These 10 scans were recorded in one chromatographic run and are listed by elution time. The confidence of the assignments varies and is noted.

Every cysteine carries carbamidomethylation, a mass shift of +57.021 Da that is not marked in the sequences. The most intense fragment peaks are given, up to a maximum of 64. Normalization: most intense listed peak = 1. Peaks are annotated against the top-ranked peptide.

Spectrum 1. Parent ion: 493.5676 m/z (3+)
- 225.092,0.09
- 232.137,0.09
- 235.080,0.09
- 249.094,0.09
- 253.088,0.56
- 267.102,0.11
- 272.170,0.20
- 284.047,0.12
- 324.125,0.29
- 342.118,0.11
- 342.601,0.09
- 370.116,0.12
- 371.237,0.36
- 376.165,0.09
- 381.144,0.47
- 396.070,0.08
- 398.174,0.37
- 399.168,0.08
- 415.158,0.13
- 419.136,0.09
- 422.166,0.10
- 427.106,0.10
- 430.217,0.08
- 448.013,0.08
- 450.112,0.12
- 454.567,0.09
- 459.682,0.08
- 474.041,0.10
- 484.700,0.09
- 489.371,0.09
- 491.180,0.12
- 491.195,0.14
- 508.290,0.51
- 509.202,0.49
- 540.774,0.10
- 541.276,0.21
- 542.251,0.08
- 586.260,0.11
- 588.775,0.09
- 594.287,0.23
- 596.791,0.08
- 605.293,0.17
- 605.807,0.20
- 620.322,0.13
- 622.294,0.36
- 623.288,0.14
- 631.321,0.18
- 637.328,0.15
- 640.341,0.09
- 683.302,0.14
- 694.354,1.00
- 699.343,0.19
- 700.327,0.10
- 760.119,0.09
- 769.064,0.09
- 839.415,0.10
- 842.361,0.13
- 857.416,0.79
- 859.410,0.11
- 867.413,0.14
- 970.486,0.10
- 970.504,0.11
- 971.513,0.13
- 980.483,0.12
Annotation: a2 225.092 | b2-H2O 235.080 | b2 253.088 | y2 272.170 | int(GEH) 324.125 | y3 371.237 | b3 381.144 | b4-H2O 491.195 | y4 508.290 | b4 509.202 | y9-H2O²⁺ 540.774 | y9-NH3²⁺ 541.276 | y10-NH3²⁺ 605.293 | y5-NH3 620.322 | b5 622.294 | y5 637.328 | y6 694.354 | y7-H2O 839.415 | b7 842.361 | y7 857.416 | y8 970.504 | y8 M+1 971.513
Sequence: N[Deamidated]HQQIYGEHVPR
Match confidence: 95%
Modifications: deamidation on N1
Intensity explained: 57%
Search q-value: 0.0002

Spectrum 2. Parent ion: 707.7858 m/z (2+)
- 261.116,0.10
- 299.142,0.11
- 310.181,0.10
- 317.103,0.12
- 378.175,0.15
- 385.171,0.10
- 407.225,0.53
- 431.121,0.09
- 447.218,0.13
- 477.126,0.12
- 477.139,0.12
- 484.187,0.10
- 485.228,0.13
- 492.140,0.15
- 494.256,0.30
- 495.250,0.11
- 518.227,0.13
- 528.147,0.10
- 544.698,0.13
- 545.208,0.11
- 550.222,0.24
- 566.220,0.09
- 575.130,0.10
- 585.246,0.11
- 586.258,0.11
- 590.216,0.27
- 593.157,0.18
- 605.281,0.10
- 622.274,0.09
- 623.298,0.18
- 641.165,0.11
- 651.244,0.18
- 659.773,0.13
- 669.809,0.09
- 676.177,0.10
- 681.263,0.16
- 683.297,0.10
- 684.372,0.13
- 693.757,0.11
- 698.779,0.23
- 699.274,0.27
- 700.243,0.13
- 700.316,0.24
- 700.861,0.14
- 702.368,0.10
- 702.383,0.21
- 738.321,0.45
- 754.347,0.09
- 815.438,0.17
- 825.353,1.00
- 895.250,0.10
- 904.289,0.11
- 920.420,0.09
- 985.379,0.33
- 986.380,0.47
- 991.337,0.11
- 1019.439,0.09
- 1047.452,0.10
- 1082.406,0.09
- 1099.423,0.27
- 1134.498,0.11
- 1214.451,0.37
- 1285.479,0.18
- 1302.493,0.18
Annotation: y3 407.225 | y8-H2O²⁺ 484.187 | y4 494.256 | y9²⁺ 550.222 | b5 590.216 | y5-H2O 605.281 | y5 623.298 | y11²⁺ 651.244 | p-H2O²⁺ 698.779 | p-NH3²⁺ 699.274 | y6 738.321 | y7 825.353 | b8-NH3 904.289 | y8 985.379 | y9-NH3 1082.406 | y9 1099.423 | y10 1214.451
Sequence: LSN[Deamidated]NCSDESPYK
Match confidence: 98%
Modifications: deamidation on N3
Intensity explained: 45%
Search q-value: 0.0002

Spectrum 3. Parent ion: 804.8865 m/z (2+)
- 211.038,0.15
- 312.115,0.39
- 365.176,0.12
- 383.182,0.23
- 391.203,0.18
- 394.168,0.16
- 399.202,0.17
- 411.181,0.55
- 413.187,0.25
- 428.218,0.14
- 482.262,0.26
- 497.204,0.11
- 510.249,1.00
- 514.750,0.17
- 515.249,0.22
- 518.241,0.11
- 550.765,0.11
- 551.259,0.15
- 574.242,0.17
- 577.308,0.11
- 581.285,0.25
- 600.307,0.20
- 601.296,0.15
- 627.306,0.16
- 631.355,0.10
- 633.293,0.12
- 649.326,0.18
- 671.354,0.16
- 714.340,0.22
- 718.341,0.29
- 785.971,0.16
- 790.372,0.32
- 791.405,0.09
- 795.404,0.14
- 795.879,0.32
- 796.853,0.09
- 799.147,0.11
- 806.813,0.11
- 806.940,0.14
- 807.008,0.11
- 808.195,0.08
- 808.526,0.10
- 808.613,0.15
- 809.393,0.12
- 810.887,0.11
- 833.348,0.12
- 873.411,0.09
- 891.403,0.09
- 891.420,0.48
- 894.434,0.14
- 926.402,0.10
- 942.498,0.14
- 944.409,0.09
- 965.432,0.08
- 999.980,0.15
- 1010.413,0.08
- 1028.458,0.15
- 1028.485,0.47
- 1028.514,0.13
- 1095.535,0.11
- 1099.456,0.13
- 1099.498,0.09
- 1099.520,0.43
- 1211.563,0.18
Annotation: b3 312.115 | y3 399.202 | b4 411.181 | y4-NH3 497.204 | b5 510.249 | b6 581.285 | y5 627.306 | y11²⁺ 649.326 | b7 718.341 | y6 790.372 | p-H2O²⁺ 795.879 | y7-H2O 873.411 | y7 891.420 | y8 1028.485 | b10 1095.535 | y9 1099.520
Sequence: [Glu->pyro-Glu]-EAEVVAHTYLDSHR
Match confidence: 75%

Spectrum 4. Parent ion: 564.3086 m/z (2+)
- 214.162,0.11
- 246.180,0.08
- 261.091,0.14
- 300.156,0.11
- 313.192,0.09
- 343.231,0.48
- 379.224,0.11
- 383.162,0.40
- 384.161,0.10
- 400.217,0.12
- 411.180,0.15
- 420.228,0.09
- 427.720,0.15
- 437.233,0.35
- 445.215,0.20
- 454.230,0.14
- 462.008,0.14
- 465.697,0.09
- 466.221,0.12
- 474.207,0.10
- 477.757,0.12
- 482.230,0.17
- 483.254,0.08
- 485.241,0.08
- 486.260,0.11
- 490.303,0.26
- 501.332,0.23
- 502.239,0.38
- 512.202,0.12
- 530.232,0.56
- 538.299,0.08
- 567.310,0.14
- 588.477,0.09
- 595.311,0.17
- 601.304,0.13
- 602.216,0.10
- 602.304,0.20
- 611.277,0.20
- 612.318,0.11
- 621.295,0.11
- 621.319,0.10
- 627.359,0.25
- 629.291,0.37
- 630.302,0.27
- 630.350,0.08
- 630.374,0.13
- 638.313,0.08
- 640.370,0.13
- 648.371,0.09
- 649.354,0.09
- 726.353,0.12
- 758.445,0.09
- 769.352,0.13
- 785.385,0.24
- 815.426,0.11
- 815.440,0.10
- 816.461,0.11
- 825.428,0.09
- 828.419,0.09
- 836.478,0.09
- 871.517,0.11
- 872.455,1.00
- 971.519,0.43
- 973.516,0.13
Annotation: y2 246.180 | b3 313.192 | y3 343.231 | int(GSTH) 383.162 | b4 400.217 | y8-H2O²⁺ 427.720 | y9-NH3²⁺ 477.757 | b5-H2O 483.254 | y9²⁺ 486.260 | y4 490.303 | y5 627.359 | b6 638.313 | b7 785.385 | y7 815.440 | y8 872.455 | y9 971.519
Sequence: [Carbamyl]-IVGSTHFPVK
Match confidence: 90%
Modifications: carbamylation on the N-terminus
Intensity explained: 36%
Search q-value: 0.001

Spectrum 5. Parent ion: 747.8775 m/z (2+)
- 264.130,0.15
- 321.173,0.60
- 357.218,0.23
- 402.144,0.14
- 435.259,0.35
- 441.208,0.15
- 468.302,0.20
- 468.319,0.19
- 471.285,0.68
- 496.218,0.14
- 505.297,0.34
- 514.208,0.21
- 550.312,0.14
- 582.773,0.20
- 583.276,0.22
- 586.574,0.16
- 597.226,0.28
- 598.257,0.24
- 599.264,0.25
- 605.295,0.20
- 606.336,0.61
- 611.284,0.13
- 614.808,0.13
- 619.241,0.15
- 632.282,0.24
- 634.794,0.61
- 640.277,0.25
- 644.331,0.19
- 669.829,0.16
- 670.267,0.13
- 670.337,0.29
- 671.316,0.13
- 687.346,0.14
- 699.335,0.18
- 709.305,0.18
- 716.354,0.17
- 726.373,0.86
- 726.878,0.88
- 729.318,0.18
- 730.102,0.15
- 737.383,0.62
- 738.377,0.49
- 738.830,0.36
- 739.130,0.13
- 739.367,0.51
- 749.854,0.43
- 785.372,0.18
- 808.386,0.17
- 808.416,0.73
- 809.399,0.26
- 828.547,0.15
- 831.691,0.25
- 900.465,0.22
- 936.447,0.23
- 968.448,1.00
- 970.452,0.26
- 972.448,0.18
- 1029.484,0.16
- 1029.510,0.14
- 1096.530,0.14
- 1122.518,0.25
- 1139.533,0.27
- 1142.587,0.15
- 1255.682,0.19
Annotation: y3 321.173 | y5 505.297 | y6 606.336 | y11²⁺ 634.794 | b5 687.346 | y7 737.383 | p-NH3²⁺ 739.367 | y8 808.416 | y9 968.448 | b8-H2O 972.448 | y10-NH3 1122.518 | y10 1139.533
Sequence: LLEK[Carbamyl]CAMTALSSK
Match confidence: 90%
Modifications: carbamylation on K4
Intensity explained: 32%
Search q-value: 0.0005

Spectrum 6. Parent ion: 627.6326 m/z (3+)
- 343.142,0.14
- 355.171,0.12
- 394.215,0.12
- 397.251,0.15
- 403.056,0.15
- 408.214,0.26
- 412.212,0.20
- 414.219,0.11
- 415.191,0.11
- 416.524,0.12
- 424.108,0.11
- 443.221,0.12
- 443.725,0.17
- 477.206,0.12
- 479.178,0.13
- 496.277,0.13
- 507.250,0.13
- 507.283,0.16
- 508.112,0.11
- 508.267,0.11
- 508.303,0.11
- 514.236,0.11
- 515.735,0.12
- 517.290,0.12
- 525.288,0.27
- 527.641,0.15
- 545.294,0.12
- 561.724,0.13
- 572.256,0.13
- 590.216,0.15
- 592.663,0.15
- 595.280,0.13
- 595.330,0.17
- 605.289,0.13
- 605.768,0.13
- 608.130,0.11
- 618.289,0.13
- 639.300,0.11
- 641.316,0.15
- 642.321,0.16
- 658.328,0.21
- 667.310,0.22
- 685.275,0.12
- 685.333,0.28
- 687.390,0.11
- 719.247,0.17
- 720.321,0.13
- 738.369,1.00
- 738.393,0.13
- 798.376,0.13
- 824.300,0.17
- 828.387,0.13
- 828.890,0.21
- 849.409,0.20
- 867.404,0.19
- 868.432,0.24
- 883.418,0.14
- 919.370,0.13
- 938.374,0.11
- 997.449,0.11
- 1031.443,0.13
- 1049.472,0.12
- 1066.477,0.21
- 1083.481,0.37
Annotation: y3 397.251 | b4-H2O 408.214 | b5-H2O 507.283 | b5-NH3 508.267 | y15³⁺ 595.280 | y5 641.316 | b6-H2O 667.310 | y6 738.369 | y14²⁺ 828.387 | y14²⁺ M+1 828.890 | y7 867.404 | y15-H2O²⁺ 883.418 | b9-NH3 997.449 | y9 1083.481
Sequence: PQLSVCLSEEPEDHIK
Match confidence: 90%
Modifications: only the fixed ones
Intensity explained: 32%
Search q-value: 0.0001
Specificity: one end was not made by the enzyme

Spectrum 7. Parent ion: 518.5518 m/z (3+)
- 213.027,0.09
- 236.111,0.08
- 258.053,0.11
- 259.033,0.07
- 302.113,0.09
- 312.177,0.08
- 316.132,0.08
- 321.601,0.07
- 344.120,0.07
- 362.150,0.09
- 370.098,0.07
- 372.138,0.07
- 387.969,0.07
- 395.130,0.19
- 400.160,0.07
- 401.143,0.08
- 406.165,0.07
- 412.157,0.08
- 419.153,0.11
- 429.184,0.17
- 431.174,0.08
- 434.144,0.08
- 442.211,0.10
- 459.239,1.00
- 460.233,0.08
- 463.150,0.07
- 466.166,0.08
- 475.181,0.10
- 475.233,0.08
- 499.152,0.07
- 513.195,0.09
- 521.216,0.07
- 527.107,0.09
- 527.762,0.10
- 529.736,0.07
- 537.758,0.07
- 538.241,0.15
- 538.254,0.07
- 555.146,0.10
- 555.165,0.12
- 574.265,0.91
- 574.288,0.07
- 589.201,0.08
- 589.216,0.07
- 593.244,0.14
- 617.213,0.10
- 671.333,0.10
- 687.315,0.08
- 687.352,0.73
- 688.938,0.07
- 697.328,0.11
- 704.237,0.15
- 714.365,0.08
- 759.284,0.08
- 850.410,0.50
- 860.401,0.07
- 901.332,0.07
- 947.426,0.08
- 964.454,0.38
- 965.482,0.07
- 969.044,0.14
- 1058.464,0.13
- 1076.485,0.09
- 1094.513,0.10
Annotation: b2-H2O 258.053 | b2-NH3 259.033 | y2 312.177 | int(DFH) 400.160 | int(QNY) 406.165 | int(WQN) 429.184 | a3 434.144 | y3-NH3 442.211 | y3 459.239 | y8-H2O²⁺ 537.758 | y8-NH3²⁺ 538.241 | y4 574.265 | int(CWQN) 589.216 | y5 687.352 | b5 704.237 | y6 850.410 | y7-NH3 947.426 | y7 964.454
Sequence: N[Deamidated]CWQNYLDFHR
Match confidence: 75%
Runners-up: NCWQ[Deamidated]NYLDFHR - 20%
The fragments leave the site open.

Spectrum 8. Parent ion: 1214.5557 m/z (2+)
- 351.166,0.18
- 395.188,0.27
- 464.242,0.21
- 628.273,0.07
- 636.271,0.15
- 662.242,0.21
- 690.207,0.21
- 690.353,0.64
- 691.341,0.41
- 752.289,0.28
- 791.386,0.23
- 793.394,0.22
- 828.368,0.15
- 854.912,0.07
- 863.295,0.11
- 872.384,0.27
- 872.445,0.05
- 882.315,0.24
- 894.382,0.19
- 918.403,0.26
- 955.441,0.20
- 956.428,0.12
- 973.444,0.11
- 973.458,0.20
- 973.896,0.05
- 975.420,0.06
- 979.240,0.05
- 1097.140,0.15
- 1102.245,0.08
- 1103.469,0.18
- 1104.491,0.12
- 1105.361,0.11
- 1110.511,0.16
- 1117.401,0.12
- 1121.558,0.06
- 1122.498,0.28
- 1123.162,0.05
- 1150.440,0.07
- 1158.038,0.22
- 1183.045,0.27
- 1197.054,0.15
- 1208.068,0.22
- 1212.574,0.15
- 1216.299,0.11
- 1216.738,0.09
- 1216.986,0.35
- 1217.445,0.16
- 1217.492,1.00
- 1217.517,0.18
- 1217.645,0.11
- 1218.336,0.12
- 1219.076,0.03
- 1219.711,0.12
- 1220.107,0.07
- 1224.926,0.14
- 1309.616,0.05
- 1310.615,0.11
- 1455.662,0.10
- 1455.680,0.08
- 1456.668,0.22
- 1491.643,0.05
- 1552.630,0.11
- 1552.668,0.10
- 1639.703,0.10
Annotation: y3 351.166 | b4-NH3 395.188 | y6 690.353 | y7 791.386 | b8 872.384 | b9-H2O 955.441 | b9-NH3 956.428 | b9 973.444 | b10-NH3 1103.469 | y10 1110.511 | y13 1455.680
Sequence: NPISEETTTFPTGDFTPEIGM[Oxidation]K
Match confidence: 85%
Modifications: oxidation on M21
Intensity explained: 22%
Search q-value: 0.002
Specificity: one end was not made by the enzyme

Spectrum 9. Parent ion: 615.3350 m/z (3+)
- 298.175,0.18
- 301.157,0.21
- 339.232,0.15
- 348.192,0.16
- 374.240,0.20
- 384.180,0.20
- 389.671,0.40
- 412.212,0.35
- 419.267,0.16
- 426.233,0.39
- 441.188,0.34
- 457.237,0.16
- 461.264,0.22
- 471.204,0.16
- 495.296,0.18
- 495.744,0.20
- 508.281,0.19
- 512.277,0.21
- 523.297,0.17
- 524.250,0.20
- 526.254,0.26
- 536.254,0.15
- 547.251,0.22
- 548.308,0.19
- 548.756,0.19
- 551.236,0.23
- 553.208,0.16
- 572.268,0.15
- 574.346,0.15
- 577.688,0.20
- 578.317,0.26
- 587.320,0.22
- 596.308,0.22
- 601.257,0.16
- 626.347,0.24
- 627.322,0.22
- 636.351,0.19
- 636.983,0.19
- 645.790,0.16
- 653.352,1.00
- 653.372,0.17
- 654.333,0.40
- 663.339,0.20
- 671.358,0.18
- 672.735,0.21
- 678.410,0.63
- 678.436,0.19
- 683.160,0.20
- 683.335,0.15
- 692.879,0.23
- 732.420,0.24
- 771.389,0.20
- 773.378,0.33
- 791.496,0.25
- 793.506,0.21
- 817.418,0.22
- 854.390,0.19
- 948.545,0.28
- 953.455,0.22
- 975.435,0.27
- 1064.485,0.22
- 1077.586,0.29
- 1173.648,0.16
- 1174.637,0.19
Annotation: b3-H2O 298.175 | b4-H2O 426.233 | int(TQLN) 457.237 | y11-H2O²⁺ 578.317 | y11²⁺ 587.320 | b6-H2O 653.352 | b6-NH3 654.333 | y6 678.410 | y7 791.496 | y11 1173.648
Sequence: TLTQLNPESS[Dehydrated]LFIIASK
Match confidence: 10%
Runners-up: TLTQLNPES[Dehydrated]SLFIIASK - 10%; TLTQLNPE[Dehydrated]SSLFIIASK - 10%
The fragments leave the site open.

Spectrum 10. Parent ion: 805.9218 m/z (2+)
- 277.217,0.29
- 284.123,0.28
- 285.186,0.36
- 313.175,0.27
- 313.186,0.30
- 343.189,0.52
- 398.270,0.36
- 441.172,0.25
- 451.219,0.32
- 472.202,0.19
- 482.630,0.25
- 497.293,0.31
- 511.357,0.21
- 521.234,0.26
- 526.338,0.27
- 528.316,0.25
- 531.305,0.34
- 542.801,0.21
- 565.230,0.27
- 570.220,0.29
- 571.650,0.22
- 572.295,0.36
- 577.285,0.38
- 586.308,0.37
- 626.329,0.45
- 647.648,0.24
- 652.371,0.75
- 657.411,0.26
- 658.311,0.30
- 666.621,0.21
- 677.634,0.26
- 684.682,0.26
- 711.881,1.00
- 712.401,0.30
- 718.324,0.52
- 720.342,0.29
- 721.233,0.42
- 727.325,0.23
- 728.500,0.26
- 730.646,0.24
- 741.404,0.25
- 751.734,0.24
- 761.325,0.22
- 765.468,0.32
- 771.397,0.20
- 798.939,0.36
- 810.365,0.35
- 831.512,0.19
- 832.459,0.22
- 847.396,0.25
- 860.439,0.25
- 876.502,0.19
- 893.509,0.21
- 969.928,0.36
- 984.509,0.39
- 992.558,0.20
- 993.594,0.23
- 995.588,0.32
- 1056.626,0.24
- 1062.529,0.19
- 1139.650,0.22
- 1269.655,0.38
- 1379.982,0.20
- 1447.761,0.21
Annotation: y4-NH3 451.219 | b5 472.202 | y6 652.371 | y13²⁺ 711.881 | b7 718.324 | y7 765.468 | y8-NH3 876.502 | y8 893.509 | y10 1139.650
Sequence: TSPDAFVQIALQLAH
Match confidence: 80%

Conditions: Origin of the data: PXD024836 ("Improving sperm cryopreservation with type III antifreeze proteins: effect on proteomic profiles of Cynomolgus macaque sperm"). Enzyme used for proteolysis: trypsin. Which instrument? timsTOF Pro.